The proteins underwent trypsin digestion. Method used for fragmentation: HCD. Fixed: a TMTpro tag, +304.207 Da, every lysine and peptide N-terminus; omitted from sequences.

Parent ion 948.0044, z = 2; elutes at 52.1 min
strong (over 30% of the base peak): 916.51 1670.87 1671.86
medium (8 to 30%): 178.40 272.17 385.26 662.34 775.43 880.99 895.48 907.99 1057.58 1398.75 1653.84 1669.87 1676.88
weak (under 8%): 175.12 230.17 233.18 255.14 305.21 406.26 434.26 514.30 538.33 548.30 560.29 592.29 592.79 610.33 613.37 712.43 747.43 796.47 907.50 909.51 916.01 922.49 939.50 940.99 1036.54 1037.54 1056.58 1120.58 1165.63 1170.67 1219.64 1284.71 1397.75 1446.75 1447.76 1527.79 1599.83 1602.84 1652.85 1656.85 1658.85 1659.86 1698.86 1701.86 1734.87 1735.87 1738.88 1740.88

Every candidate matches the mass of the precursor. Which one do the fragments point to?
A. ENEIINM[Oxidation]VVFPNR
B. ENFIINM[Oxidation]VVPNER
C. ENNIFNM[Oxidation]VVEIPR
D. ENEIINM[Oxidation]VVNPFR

ENNIFNM[Oxidation]VVEIPR, option C. b and y ions with a match: 3 for A, 3 for B, 13 for C and 3 for D.

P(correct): 0.99
Peak assignments:
y1 175.12
y2-NH3 255.14
y2 272.17
whole tag 305.21
y3 385.26
a1 406.26
b1 434.26
y4 514.30
b2 548.30
y5 613.37
b3 662.34
y6 712.43
a4 747.43
b4 775.43
y8-CH4SO 909.51
parent-CH4SO++ 916.01
b5 922.49
b6 1036.54
b6 isotope 1037.54
y9-CH4SO 1056.58
y9 1120.58
y12-CH4SO 1397.75
b10-CH4SO 1446.75
b10-CH4SO isotope 1447.76